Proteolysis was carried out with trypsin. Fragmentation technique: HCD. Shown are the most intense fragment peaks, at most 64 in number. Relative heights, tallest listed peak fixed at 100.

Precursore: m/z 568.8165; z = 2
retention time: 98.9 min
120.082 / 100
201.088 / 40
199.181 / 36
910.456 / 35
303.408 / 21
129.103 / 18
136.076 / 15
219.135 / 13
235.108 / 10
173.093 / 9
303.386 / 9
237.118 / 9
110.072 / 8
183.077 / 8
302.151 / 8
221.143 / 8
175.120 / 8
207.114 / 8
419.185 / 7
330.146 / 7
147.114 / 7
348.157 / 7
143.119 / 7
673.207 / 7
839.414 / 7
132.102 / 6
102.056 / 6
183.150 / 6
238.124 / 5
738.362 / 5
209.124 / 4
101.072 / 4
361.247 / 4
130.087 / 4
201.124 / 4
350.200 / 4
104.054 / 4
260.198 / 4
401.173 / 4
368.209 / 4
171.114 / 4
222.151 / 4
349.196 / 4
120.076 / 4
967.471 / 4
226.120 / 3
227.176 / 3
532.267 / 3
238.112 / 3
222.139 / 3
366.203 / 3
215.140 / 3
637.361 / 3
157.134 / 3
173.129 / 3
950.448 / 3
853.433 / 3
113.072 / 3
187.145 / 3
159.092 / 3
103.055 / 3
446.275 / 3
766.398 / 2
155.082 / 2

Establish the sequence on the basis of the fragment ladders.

The precursor is at m/z 568.8165, its charge is 2+, and its neutral mass is 1135.618 Da.

y series from the C-terminal end, starting value H2O + H+ (19.018):
y1 147.114: +128.096 = K
y2 260.198: +113.084 = L/I
y3 361.247: +101.049 = T
y5 637.361: +276.114 = tentatively E + F, order unknown
y6 766.398: +129.037 = E
y7 853.433: +87.035 = S
y8 910.456: +57.023 = G
What is left from the last y ion to MH+: 226.17 = tentatively L/I + L/I

Combined: {226.17}GSE{276.114}TLK. These steps give only the mass of each gap. Any L could be I.

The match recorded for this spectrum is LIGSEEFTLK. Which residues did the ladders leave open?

LI weighs 226.168, for the gap of 226.17.
EF weighs 276.111, for the gap of 276.114.
Total: 1135.612 Da calculated, 1135.618 Da from the precursor.

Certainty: 99%
Ions assigned: [(102.06, "immonium E"), (120.08, "immonium F"), (129.10, "y1-H2O"), (130.09, "y1-NH3"), (147.11, "y1"), (199.18, "a2"), (227.18, "b2"), (260.20, "y2"), (361.25, "y3"), (637.36, "y5"), (766.40, "y6"), (853.43, "y7"), (910.46, "y8")]